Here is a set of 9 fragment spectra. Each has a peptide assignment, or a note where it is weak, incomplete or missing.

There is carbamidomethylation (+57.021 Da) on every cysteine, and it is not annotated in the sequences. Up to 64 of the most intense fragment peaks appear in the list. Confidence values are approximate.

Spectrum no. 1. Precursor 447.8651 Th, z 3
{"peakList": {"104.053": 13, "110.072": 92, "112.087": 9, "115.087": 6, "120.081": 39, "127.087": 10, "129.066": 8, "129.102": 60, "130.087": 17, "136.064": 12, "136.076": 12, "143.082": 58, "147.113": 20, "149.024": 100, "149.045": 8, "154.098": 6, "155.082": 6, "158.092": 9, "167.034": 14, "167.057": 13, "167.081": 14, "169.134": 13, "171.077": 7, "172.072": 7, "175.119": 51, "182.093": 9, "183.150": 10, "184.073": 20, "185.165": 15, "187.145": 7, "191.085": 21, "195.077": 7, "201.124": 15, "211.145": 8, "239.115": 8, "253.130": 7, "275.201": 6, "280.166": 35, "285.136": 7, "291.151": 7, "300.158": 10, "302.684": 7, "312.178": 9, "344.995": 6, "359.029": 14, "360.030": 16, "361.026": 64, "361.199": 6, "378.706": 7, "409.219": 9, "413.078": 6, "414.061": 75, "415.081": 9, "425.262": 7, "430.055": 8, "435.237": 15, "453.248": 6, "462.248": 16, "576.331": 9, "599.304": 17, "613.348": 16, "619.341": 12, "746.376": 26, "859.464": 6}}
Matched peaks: 175.119 -> y1+ +R | 361.199 -> y2+ +W | 462.248 -> y3+ +T | 599.304 -> y4+ +H | 300.158 -> y4++ | 746.376 -> y5+ +F | 859.464 -> y6+ +L | 158.092 -> y1-NH3+ | 291.151 -> y4-H2O++ | 191.085 -> a2+ | 104.053 -> Imm-M | 110.072 -> Imm-H | 112.087 -> Imm-R-NH3 | 120.081 -> Imm-F
Sequence: SMS[Phospho]PLFHTWR
ID confidence: 60%
Other possibilities: S[Phospho]MSPLFHTWR (40%)
Positional isomers that this scan does not fully resolve.
Measured neutral mass: 1340.573 Da

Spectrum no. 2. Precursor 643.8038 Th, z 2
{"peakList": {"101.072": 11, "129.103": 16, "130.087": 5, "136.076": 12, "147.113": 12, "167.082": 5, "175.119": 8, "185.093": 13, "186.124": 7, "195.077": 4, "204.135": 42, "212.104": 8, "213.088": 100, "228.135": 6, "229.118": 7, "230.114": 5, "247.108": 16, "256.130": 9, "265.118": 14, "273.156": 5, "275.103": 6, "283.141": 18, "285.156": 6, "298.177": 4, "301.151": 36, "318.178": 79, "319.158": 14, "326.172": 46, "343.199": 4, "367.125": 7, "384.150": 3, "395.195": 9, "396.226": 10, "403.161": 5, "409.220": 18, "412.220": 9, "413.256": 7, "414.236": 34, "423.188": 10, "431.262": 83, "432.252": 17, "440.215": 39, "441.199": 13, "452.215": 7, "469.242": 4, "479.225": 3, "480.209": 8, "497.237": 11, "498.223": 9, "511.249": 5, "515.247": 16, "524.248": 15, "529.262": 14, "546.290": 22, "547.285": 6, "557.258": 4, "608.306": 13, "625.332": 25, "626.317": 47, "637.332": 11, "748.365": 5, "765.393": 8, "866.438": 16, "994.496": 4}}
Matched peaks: 175.119 -> y1+ +R | 409.220 -> y3+ +AY | 524.248 -> y4+ +D | 637.332 -> y5+ +I | 765.393 -> y6+ +Q | 866.438 -> y7+ +T | 994.496 -> y8+ +Q | 748.365 -> y6-NH3+ | 275.103 -> b2-H2O+ | 403.161 -> b3-H2O+ | 265.118 -> a2+ | 101.072 -> Imm-Q | 136.076 -> Imm-Y
Sequence: EYQTQIDAYR
ID confidence: 90%
Backbone bonds with an ion: 7 of 9 | Measured neutral mass: 1285.593 Da | Residues whose order the peaks leave open: E1-Y2, A8-Y9

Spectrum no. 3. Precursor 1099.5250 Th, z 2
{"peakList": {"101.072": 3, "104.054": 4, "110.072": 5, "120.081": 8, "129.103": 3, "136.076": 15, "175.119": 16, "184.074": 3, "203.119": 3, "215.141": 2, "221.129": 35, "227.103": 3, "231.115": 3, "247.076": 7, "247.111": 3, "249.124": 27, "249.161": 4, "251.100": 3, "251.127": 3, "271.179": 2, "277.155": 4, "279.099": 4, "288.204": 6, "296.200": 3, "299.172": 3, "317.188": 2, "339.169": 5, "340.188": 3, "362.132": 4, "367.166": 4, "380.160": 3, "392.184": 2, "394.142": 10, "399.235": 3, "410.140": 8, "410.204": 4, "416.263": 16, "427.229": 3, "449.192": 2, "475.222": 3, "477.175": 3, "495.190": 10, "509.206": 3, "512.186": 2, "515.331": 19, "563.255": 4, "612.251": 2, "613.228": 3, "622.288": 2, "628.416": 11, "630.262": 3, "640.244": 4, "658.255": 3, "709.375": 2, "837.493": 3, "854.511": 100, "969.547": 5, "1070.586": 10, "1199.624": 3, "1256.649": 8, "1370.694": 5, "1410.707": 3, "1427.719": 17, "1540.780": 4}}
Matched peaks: 175.119 -> y1+ +R | 288.204 -> y2+ +L | 416.263 -> y3+ +Q | 515.331 -> y4+ +V | 628.416 -> y5+ +I | 854.511 -> y7+ +PE | 969.547 -> y8+ +D | 1070.586 -> y9+ +T | 1199.624 -> y10+ +E | 1256.649 -> y11+ +G | 1370.694 -> y12+ +N | 1427.719 -> y13+ +G | 249.124 -> b2+ +TF | 380.160 -> b3+ +M | 495.190 -> b4+ +D | 658.255 -> b5+ +Y | 271.179 -> y2-NH3+ | 399.235 -> y3-NH3+ | 837.493 -> y7-NH3+ | 231.115 -> b2-H2O+ | 640.244 -> b5-H2O+ | 221.129 -> a2+ | 630.262 -> a5+ | 227.103 -> int PE | 247.076 -> int MD | 249.161 -> int YL-CO | 277.155 -> int YL | 279.099 -> int DY | 340.188 -> int PEI | 392.184 -> int DYL | 394.142 -> int FMD | 410.140 -> int MDY | 101.072 -> Imm-Q | 104.054 -> Imm-M | 120.081 -> Imm-F | 136.076 -> Imm-Y
Sequence: TFMDYLGNGETDPEIVQLR
ID confidence: 99%
Backbone bonds with an ion: 16 of 18 | Measured neutral mass: 2197.035 Da | Residues whose order the peaks leave open: T1-F2, P13-E14

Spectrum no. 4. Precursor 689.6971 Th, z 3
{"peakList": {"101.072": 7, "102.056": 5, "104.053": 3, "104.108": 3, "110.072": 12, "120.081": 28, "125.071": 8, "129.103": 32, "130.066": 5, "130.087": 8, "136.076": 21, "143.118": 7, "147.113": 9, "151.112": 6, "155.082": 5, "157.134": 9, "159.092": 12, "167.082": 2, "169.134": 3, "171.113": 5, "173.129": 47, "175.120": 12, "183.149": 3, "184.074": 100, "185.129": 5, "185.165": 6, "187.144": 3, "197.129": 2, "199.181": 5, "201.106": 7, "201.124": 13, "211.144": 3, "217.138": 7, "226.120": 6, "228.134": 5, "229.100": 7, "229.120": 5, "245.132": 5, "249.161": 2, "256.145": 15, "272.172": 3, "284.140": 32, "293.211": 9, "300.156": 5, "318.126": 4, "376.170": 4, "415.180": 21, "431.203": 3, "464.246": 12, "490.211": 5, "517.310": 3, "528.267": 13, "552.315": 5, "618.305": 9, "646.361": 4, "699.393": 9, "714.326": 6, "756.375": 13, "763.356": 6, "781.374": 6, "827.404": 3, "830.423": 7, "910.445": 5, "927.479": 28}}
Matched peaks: 147.113 -> y1+ +K | 552.315 -> y4+ +NKY | 699.393 -> y5+ +F | 830.423 -> y6+ +M | 927.479 -> y7+ +P | 464.246 -> y7++ | 201.124 -> b2+ +SL | 129.103 -> y1-H2O+ | 130.087 -> y1-NH3+ | 910.445 -> y7-NH3+ | 173.129 -> a2+ | 300.156 -> int IDA | 376.170 -> int PMF | 415.180 -> int PWM | 490.211 -> int PMFN | 528.267 -> int LPWM | 618.305 -> int PMFNK | 756.375 -> int PWMIID | 781.374 -> int PMFNKY | 104.053 -> Imm-M | 120.081 -> Imm-F | 136.076 -> Imm-Y | 159.092 -> Imm-W
Sequence: SLPWMIIDALPMFNKYK
ID confidence: 90%
Backbone bonds with an ion: 6 of 16 | Measured neutral mass: 2066.069 Da | Residues whose order the peaks leave open: S1-L2, P3-L10, N14-Y16

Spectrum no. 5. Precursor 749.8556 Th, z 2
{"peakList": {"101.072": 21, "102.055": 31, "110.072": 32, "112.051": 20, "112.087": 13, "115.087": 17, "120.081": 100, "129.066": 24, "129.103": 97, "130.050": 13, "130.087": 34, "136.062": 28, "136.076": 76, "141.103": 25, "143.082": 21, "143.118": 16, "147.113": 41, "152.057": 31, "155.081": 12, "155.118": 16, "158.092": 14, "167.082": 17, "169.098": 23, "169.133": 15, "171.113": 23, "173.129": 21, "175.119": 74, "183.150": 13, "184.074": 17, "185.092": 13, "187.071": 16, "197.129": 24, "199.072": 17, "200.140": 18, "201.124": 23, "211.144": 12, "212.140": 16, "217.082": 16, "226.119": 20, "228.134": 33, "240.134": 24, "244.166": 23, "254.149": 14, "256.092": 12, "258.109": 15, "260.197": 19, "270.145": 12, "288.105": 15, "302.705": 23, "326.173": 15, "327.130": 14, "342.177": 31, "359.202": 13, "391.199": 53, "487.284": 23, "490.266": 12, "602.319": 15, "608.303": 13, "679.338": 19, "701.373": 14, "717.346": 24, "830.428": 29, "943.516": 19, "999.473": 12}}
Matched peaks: 147.113 -> y1+ +K | 260.197 -> y2+ +L | 129.066 -> b2+ +AG | 258.109 -> b3+ +E | 129.103 -> y1-H2O+ | 130.087 -> y1-NH3+ | 487.284 -> y5-H3PO4+ | 602.319 -> y6-H3PO4+ | 717.346 -> y7-H3PO4+ | 830.428 -> y8-H3PO4+ | 943.516 -> y9-H3PO4+ | 327.130 -> b4-H2O+ | 101.072 -> a2+ | 102.055 -> Imm-E
Sequence: AGESLLIDDT[Phospho]GSLK
ID confidence: 50%
Other possibilities: AGESLLIDDTGS[Phospho]LK (45%)
Positional isomers that this scan does not fully resolve.
Measured neutral mass: 1497.697 Da

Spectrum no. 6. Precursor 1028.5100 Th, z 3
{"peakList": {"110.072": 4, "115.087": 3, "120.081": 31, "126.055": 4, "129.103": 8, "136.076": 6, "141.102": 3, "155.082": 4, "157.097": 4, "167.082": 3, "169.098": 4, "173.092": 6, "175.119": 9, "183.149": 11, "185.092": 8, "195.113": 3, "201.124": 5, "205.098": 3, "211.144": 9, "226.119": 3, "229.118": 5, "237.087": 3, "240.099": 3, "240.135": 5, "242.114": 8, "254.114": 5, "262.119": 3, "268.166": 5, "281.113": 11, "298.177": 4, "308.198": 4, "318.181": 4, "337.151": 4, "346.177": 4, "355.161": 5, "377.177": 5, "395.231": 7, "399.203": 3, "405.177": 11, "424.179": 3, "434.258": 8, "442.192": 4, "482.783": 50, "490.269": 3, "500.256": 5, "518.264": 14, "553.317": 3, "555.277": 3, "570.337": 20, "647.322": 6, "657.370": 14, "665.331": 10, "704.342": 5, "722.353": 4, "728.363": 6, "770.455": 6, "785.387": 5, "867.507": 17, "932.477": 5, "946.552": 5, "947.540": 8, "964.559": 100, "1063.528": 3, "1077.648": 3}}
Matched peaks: 175.119 -> y1+ +R | 570.337 -> y5+ | 657.370 -> y6+ +S | 770.455 -> y7+ +L | 867.507 -> y8+ +P | 434.258 -> y8++ | 964.559 -> y9+ +P | 482.783 -> y9++ | 1077.648 -> y10+ +I | 173.092 -> b2+ +TA | 946.552 -> y9-H2O+ | 947.540 -> y9-NH3+ | 155.082 -> b2-H2O+ | 242.114 -> b3-H3PO4+ | 405.177 -> b4-H3PO4+ | 518.264 -> b5-H3PO4+ | 665.331 -> b6-H3PO4+ | 722.353 -> b7-H3PO4+ | 1063.528 -> b10-H3PO4+ | 157.097 -> int PS-CO | 167.082 -> int PS-H2O | 183.149 -> int PL-CO | 185.092 -> int PS | 195.113 -> int PP | 201.124 -> int SI | 205.098 -> int FG | 211.144 -> int PL | 229.118 -> int LD | 268.166 -> int GPL | 298.177 -> int SIP | 308.198 -> int IPP | 318.181 -> int LFG | 395.231 -> int SIPP | 500.256 -> int PLMGT | 120.081 -> Imm-F | 136.076 -> Imm-Y
Sequence: TAS[Phospho]YLFGPLMGTLDPSSTSIPPLSPGLQR
ID confidence: 65%
Other possibilities: T[Phospho]ASYLFGPLMGTLDPSSTSIPPLSPGLQR (15%); TASYLFGPLMGTLDPSS[Phospho]TSIPPLSPGLQR (5%); anything else (15%)
Positional isomers that this scan does not fully resolve.
Measured neutral mass: 3082.508 Da

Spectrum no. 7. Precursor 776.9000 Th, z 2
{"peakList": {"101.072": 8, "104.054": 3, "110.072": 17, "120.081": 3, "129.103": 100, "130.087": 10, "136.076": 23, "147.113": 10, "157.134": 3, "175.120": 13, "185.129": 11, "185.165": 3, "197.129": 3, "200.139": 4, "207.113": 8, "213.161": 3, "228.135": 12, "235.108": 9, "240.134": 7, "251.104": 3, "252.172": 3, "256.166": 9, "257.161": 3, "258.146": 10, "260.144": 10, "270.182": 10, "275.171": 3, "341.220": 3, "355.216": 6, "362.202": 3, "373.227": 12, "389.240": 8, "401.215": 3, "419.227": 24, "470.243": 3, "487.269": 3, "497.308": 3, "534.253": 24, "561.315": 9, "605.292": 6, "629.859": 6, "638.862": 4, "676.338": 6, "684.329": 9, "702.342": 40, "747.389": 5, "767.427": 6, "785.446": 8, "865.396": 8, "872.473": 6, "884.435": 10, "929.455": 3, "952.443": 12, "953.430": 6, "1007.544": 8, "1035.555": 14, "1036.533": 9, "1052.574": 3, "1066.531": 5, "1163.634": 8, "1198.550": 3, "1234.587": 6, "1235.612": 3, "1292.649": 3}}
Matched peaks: 175.120 -> y1+ +R | 561.315 -> y4+ +LLC | 676.338 -> y5+ +D | 747.389 -> y6+ +A | 884.435 -> y7+ +H | 1198.550 -> y10+ +DAQ | 185.129 -> b2+ +LA | 256.166 -> b3+ +A | 1066.531 -> y9-NH3+ | 157.134 -> a2+ | 101.072 -> Imm-Q | 110.072 -> Imm-H
Sequence: LAAVDAQHADLLCR
ID confidence: 99%
Backbone bonds with an ion: 8 of 13 | Measured neutral mass: 1551.785 Da | Residues whose order the peaks leave open: L1-A2, D5-Q7, L11-C13

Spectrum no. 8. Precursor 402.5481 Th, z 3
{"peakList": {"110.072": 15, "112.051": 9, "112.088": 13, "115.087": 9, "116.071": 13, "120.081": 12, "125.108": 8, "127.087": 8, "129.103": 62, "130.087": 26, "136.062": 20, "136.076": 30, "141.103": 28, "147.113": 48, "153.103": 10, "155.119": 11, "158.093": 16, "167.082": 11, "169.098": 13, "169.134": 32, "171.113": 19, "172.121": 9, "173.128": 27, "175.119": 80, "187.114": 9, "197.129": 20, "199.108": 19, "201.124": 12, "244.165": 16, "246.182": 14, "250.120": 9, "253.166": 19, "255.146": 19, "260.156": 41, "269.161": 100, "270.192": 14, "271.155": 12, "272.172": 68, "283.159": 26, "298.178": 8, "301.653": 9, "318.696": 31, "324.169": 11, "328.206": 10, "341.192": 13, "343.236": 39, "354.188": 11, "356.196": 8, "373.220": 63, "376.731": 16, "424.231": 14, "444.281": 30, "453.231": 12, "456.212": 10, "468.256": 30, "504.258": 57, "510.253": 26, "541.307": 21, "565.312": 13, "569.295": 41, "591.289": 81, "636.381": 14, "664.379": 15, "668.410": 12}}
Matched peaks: 147.113 -> y1+ +K | 246.182 -> y2+ +V | 343.236 -> y3+ +P | 172.121 -> y3++ | 444.281 -> y4+ +T | 270.192 -> b2+ +IR | 129.103 -> y1-H2O+ | 130.087 -> y1-NH3+ | 253.166 -> b2-NH3+ | 127.087 -> b2-NH3++ | 468.256 -> b4-H3PO4+ | 565.312 -> b5-H3PO4+ | 283.159 -> b5-H3PO4++ | 664.379 -> b6-H3PO4+ | 112.088 -> Imm-R-NH3
Sequence: IRES[Phospho]PVTPVK
ID confidence: 99%
Backbone bonds with an ion: 5 of 9 | Measured neutral mass: 1204.622 Da | Residues whose order the peaks leave open: I1-R2, E3-V6

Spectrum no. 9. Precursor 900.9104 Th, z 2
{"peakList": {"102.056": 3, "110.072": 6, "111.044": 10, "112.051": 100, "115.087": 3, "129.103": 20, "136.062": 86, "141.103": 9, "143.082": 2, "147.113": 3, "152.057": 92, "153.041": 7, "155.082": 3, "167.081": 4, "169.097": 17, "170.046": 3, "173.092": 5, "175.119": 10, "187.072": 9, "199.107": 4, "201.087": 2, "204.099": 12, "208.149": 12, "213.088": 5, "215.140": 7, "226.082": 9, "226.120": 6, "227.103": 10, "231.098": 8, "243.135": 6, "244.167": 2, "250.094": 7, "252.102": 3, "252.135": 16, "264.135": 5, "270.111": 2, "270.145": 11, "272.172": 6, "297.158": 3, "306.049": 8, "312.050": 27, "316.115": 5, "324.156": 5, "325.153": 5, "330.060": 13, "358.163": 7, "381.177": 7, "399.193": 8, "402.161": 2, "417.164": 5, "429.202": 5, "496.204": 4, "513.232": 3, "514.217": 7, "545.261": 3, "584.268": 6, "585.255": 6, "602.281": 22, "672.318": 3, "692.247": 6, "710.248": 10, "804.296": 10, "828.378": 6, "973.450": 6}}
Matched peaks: 204.099 -> y2+ +NA | 602.281 -> y6+ | 828.378 -> y8+ +PE | 243.135 -> b2+ +LE | 358.163 -> b3+ +D | 429.202 -> b4+ +A | 672.318 -> b6+ +KD | 973.450 -> b9+ +EAT | 187.072 -> y2-NH3+ | 316.115 -> y3-NH3+ | 417.164 -> y4-NH3+ | 584.268 -> y6-H2O+ | 585.255 -> y6-NH3+ | 215.140 -> a2+ | 102.056 -> Imm-E
Sequence: LEDAKDEATPEPATENA
ID confidence: 90%
Backbone bonds with an ion: 7 of 16 | Measured neutral mass: 1799.806 Da | Residues whose order the peaks leave open: L1-E2, K5-D6, E7-T9, P10-E11, P12-E15, N16-A17

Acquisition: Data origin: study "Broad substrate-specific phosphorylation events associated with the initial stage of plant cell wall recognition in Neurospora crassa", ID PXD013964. The analysed material came from Neurospora crassa. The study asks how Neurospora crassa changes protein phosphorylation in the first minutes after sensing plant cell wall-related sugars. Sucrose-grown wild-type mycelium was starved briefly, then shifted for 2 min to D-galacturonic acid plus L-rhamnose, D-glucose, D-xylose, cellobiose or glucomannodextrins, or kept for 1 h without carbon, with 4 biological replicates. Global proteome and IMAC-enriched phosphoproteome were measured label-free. Protease used: trypsin. The experiment used Q Exactive as its mass spectrometer.